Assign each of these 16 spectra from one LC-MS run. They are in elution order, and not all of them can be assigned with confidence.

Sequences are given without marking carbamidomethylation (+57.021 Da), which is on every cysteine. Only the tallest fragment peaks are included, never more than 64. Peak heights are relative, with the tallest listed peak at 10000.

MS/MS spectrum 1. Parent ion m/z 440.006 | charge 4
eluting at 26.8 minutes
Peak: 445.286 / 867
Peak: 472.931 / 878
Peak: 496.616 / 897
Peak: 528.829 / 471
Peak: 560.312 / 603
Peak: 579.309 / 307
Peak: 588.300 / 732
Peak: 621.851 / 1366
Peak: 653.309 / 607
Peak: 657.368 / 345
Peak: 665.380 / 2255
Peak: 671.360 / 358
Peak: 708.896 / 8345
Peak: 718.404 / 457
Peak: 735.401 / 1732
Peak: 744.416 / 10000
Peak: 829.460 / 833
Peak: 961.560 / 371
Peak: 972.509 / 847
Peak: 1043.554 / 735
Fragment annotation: y5 560.312, y9 2+ 528.829, y11 2+ 621.851, y12 2+ 665.380, y13 2+ 708.896, y13 3+ 472.931, y14 2+ 744.416, y14 3+ 496.616, y16 2+ 829.460, y14-H2O 2+ 735.401
Matches: {"VAVASSADRIKVDANLK": 0.90}
Elemental formula: C75H133N23O25; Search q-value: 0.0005; Order not shown by the fragments: A2-V3, A7-D8, R9-V12, D13-K17

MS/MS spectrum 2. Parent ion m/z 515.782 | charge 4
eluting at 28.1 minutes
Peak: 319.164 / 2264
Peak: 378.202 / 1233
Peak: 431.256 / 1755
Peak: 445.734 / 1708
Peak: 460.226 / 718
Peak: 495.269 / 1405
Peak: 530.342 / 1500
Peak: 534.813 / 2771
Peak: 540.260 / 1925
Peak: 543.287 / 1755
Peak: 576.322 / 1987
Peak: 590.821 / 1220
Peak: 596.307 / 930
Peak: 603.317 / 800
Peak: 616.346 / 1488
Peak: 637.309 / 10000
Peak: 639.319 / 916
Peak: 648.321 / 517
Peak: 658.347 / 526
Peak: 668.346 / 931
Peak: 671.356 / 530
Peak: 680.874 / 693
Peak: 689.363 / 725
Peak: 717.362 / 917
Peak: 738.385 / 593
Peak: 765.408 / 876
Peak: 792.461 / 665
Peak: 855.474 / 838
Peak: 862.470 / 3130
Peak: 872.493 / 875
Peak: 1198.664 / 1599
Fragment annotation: y4 540.260, y5 637.309, y5 2+ 319.164, y6 765.408, y7 862.470, y10 2+ 603.317, b7 855.474, b9 2+ 543.287, b10 1198.664, b5-NH3 596.307, b10-H2O 2+ 590.821
Matches: {"KVRNDLEETLPKPYMAR": 0.90}
Elemental formula: C90H150N26O27S; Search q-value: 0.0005; From protein: Probable peroxygenase 3 (PXG3, O22788); Order not shown by the fragments: K1-E7, E8-T9, Y14-R17

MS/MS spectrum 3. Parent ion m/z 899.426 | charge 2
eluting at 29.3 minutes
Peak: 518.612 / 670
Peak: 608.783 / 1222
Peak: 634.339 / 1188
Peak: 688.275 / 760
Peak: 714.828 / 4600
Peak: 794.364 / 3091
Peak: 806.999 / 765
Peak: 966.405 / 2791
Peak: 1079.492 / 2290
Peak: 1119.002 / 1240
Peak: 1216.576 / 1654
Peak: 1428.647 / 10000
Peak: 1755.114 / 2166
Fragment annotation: y5 634.339, y6 794.364, y8 966.405, y9 1079.492, y10 1216.576, y10 2+ 608.783, y12 1428.647, y12 2+ 714.828
Matches: {"AAVGAPDHLGDCPFSQR": 0.90}
Elemental formula: C76H116N24O25S; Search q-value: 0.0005; From protein: Glutathione S-transferase DHAR1, mitochondrial (DHAR1, Q9FWR4); Order not shown by the fragments: A1-A5, P6-D7, G10-D11, P13-R17

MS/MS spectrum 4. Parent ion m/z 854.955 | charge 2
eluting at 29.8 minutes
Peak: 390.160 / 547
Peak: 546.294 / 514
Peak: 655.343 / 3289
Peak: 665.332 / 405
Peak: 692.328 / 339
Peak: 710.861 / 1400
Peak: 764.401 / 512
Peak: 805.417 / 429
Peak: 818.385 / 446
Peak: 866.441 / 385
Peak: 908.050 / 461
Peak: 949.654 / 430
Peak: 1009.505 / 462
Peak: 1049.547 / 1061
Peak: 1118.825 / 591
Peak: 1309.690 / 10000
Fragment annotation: y6 546.294, y10 1049.547, y12 1309.690, y12 2+ 655.343, y13-NH3 2+ 710.861, PYEFK internal 665.332, PYEFKV internal 764.401
Matches: {"SIAQPYEFKVGSTPGK": 0.60}

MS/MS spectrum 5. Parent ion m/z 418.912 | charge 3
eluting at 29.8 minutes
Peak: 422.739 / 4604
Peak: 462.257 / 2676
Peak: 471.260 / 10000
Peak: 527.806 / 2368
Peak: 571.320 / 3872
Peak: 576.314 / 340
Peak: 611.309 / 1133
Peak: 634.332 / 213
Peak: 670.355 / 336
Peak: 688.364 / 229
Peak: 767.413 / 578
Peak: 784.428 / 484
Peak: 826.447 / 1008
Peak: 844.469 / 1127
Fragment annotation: y5 634.332, y7 844.469, y7 2+ 422.739, y8 2+ 471.260, y9 2+ 527.806, y10 2+ 571.320, y7-H2O 826.447, y8-H2O 2+ 462.257, PPLTSD internal 611.309, PLTSDR internal 670.355
Matches: {"LSLPPLTSDRR": 0.99}
Elemental formula: C54H95N17O17; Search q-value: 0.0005; Order not shown by the fragments: P5-L6, T7-R11

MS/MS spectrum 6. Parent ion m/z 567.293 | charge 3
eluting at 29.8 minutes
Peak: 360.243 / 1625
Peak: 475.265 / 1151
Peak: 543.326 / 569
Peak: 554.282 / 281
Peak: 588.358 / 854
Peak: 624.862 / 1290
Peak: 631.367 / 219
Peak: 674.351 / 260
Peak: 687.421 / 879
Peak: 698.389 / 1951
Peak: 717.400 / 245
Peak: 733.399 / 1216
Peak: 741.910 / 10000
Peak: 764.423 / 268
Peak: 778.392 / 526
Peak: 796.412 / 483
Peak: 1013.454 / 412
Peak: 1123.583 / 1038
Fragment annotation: y3 360.243, y4 475.265, y5 588.358, y6 687.421, y9 2+ 543.326, y10 2+ 624.862, y11 2+ 698.389, y12 2+ 741.910, b8 1013.454, y12-NH3 2+ 733.399
Matches: {"GCSFYRLEVIDGKR": 0.99}
Elemental formula: C74H118N22O22S; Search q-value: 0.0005; Order not shown by the fragments: G1-C2, R6-E8, G12-R14

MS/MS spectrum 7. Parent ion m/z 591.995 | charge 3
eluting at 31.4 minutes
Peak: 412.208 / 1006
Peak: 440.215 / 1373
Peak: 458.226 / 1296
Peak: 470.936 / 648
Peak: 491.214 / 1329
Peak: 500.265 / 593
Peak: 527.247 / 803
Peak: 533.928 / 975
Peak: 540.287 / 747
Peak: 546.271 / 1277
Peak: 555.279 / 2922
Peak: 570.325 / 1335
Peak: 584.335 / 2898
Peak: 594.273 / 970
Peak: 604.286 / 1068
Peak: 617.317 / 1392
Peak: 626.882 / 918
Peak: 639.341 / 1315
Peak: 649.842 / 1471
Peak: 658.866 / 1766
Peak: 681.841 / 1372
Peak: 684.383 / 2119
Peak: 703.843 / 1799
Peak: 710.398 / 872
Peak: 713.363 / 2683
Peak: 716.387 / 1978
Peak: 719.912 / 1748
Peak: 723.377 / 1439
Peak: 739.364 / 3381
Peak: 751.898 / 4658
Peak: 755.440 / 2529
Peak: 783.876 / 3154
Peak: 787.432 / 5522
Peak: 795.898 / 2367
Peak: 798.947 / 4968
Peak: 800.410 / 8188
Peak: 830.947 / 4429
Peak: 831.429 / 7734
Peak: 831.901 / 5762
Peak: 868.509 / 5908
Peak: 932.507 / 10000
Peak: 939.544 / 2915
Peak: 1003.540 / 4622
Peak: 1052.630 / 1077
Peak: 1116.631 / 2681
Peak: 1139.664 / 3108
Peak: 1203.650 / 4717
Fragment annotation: y4 594.273, y7 932.507, y8 1003.540, y9 1116.631, y10 1203.650, y11 2+ 658.866, y12 2+ 716.387, y13 2+ 751.898, y14 2+ 787.432, y15 2+ 830.947, b5 458.226, y7-CH4SO 868.509, y8-CH4SO 939.544, y9-CH4SO 1052.630, y10-CH4SO 1139.664, y13-CH4SO 2+ 719.912, y15-CH4SO 2+ 798.947, b5-H2O 440.215
Matches: {"ISAADLSLAPKLYHM[Oxidation]K": 0.99}
Elemental formula: C80H132N20O23S; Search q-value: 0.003; Order not shown by the fragments: P10-L12, Y13-K16

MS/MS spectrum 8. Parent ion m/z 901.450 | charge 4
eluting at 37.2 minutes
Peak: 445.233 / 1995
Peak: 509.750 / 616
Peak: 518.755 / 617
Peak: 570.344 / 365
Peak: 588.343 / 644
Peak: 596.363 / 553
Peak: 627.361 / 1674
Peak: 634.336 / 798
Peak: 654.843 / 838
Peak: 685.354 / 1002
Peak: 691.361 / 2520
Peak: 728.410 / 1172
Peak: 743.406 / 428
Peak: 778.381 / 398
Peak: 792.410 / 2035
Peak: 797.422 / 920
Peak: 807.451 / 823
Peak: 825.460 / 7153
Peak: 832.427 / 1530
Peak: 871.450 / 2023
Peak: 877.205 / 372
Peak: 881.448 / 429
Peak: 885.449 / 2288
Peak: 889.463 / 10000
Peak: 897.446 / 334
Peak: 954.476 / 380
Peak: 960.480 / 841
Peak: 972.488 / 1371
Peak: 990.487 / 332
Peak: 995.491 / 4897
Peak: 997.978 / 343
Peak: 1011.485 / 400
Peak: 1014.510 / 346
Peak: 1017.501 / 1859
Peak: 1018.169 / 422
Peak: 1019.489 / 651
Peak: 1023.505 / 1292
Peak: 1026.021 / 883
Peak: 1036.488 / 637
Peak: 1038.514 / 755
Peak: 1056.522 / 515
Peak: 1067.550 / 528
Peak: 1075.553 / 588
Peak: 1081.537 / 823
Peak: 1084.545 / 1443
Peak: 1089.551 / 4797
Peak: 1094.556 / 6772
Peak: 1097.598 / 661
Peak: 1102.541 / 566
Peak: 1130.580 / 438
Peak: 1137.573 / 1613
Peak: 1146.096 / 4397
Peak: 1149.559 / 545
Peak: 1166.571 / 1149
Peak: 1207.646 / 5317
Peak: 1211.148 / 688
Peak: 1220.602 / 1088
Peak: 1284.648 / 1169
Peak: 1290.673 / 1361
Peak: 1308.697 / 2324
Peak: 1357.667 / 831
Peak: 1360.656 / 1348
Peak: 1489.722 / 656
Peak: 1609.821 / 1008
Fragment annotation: y6 634.336, y7 691.361, y8 792.410, y9 889.463, y9 2+ 445.233, y10 1036.488, y10 2+ 518.755, y17 2+ 954.476, y18 2+ 997.978, b6 685.354, b7 832.427, b8 995.491, b9 1094.556, b10 1207.646, b11 1308.697, b11 2+ 654.843, b18 2+ 1089.551, b19 2+ 1146.096, b22 2+ 1357.667, b25 3+ 990.487, y7-CH4SO 627.361, y8-CH4SO 728.410, y9-CH4SO 825.460, y9-H2O 871.450, y10-H2O 2+ 509.750, y16-NH3 2+ 897.446, b11-H2O 1290.673, b19-NH3 2+ 1137.573, prec-CH4SO 4+ 885.449
Matches: {"KAQVEEFYVITWNSPKEQIFEM[Oxidation]PTGGAAIM[Oxidation]R": 0.99}
Elemental formula: C162H248N40O49S2; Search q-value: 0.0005; Order not shown by the fragments: K1-E6, W12-N13, P15-Q18, F20-E21, G26-R31

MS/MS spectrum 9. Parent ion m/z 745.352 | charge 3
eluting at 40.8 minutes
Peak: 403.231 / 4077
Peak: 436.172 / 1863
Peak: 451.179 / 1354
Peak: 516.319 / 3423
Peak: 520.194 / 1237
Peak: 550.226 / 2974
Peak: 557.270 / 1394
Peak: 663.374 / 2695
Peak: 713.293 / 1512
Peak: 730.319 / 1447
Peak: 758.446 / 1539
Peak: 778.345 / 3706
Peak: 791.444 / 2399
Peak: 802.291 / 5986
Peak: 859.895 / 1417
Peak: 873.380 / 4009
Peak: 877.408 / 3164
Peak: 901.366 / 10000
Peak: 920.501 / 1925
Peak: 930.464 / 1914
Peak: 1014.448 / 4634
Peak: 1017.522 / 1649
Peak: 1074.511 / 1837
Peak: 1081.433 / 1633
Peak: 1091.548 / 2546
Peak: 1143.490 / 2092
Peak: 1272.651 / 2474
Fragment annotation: no assignments
Matches: no peptide assigned

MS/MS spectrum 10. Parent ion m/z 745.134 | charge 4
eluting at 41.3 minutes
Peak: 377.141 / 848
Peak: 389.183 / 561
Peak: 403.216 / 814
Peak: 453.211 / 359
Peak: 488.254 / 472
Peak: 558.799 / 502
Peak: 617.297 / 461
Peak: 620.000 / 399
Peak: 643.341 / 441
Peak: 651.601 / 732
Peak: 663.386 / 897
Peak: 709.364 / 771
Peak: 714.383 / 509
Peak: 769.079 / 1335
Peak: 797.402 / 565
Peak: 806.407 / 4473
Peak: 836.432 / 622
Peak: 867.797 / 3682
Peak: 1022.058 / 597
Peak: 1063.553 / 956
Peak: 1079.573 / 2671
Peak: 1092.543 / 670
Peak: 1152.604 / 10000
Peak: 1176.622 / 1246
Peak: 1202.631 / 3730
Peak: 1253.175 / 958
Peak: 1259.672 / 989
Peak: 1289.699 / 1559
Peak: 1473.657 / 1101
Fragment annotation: y6 709.364, y7 806.407, y9 1063.553, y10 1176.622, y11 1289.699, y19 2+ 1152.604, y22 3+ 867.797, b4 377.141
Matches: {"GFGDPTVFDNAYYKILLEKPWTSTSK": 0.90}
Elemental formula: C140H205N31O41; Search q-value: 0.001; Order not shown by the fragments: G1-D4, P5-V7, F8-I15, E18-K19, W21-K26

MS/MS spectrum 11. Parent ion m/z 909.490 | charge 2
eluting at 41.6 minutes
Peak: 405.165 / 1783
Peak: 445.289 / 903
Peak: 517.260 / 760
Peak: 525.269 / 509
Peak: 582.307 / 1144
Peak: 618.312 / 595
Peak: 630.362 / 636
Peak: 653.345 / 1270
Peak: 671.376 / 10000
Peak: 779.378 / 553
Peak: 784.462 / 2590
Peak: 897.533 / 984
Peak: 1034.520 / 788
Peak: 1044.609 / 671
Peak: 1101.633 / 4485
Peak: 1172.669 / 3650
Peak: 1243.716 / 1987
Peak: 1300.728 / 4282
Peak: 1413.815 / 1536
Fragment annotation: y6 671.376, y7 784.462, y8 897.533, y9 1044.609, y10 1101.633, y11 1172.669, y12 1243.716, y13 1300.728, y14 1413.815, b3 405.165, b10 1034.520, b6-CH4SO 582.307, b7-CH4SO 653.345, PEALN internal 525.269
Matches: {"WAM[Oxidation]LGAAGFIIPEALNK": 0.99}
Elemental formula: C85H132N20O22S; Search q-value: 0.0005; Order not shown by the fragments: W1-M3, P12-K17

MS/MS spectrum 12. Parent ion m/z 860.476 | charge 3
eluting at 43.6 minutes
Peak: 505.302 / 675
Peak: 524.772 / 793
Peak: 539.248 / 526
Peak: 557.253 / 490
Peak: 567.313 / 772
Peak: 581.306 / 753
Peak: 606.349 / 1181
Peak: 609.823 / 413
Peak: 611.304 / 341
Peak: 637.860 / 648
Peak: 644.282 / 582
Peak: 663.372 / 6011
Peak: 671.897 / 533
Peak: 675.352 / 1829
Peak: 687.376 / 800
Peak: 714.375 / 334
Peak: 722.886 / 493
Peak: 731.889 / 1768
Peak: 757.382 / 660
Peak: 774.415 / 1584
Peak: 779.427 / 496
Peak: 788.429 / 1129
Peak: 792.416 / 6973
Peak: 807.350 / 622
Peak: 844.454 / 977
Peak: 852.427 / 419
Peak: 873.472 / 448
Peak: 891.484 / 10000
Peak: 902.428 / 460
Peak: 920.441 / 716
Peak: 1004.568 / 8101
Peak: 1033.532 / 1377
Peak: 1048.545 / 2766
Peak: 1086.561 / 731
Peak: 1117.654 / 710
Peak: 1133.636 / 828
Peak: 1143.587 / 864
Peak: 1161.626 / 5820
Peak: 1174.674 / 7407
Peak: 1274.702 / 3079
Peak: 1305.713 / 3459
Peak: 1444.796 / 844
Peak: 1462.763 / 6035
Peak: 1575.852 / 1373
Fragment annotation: y5 505.302, y6 606.349, y7 663.372, y8 792.416, y9 891.484, y10 1004.568, y11 1117.654, y12 1174.674, y13 1305.713, b10 1048.545, b10 2+ 524.772, b11 1161.626, b12 1274.702, b12 2+ 637.860, b14 1462.763, b14 2+ 731.889, b15 1575.852, b15 2+ 788.429, y9-H2O 873.472, b14-H2O 2+ 722.886, b15-H2O 2+ 779.427
Matches: {"LKYPSTGTEAILMGILVEGTSTVAK": 0.90}
Elemental formula: C115H195N27O37S; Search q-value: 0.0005; Order not shown by the fragments: L1-A10, S21-K25

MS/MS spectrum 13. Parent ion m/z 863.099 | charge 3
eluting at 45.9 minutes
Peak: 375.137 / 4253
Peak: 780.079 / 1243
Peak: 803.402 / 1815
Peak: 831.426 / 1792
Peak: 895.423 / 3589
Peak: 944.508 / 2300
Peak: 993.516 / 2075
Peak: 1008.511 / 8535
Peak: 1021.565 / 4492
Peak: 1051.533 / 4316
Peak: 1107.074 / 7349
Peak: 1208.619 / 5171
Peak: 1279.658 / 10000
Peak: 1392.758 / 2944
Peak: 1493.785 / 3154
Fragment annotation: y8 895.423, y9 1008.511, y11 1208.619, y12 1279.658, y13 1392.758, y14 1493.785, y20 2+ 1107.074, b3 375.137, y8-CH4SO 831.426, y9-CH4SO 944.508
Matches: {"DQMIDTYLNTLATVLGSM[Oxidation]EEAKK": 0.90}
Elemental formula: C110H183N27O40S2; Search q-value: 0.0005; Order not shown by the fragments: D1-M3, I4-N9, T13-V14, G16-K23

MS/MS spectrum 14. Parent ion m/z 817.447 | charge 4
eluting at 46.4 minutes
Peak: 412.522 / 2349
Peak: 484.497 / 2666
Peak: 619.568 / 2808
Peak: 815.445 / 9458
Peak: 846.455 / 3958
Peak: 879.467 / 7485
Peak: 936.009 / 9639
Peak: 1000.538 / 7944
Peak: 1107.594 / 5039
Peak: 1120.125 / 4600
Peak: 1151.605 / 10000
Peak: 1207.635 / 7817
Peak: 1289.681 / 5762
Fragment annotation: y7 846.455, y15 2+ 815.445, y16 2+ 879.467, y17 2+ 936.009, y18 2+ 1000.538, y20 2+ 1107.594, y22 2+ 1207.635, b11-NH3 1151.605
Matches: {"DVILNNLALSDVELQDLIAGADKVVSEERK": 0.60}

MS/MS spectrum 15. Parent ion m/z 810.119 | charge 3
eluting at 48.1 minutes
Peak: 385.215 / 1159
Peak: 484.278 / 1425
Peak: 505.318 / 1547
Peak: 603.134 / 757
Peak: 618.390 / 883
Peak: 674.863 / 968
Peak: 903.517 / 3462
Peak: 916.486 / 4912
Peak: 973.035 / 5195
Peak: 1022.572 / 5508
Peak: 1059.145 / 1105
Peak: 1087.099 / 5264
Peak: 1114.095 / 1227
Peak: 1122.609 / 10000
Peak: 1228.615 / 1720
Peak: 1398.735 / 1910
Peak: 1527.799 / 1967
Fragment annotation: y6 618.390, y9 903.517, y17 2+ 916.486, y18 2+ 973.035, y19 2+ 1022.572, y20 2+ 1087.099, y21 2+ 1122.609, b4 385.215, b5 484.278, y21-NH3 2+ 1114.095
Matches: {"ALAEVINERIESTVGEVLSTIGK": 0.90}
Elemental formula: C105H182N28O37; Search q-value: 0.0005; Order not shown by the fragments: A1-L2, N7-V14, G15-V17, L18-K23

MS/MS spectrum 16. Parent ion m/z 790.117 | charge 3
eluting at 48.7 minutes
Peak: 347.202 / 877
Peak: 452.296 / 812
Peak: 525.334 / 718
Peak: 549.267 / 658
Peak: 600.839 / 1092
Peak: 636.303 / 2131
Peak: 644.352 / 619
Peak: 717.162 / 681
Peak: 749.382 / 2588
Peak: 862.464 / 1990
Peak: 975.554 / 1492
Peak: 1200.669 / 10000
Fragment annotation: y3 347.202, y5 549.267, y6 636.303, y7 749.382, y8 862.464, y9 975.554, y11 1200.669, y11 2+ 600.839, b5 525.334
Matches: {"VAQILSSLGWLPQLILSSDATR": 0.90}
Elemental formula: C107H178N28O32; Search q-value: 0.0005; From protein: Uncharacterized protein At3g52155, chloroplastic (At3g52155, Q94BY1); Order not shown by the fragments: V1-L5, S6-L11, P12-Q13, S18-D19, A20-R22

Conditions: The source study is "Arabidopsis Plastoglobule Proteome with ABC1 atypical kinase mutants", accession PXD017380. The sample was taken from Arabidopsis thaliana. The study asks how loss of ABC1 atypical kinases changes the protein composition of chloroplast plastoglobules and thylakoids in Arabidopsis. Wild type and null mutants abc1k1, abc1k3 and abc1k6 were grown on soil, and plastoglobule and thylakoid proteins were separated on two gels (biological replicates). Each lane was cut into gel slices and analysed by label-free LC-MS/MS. Recorded for this sample: strain: Col-0; time: 2.5 weeks growth; medium: soil, 16 hour photoperiod. Protein cleavage by trypsin. The experiment used Q Exactive as its mass spectrometer.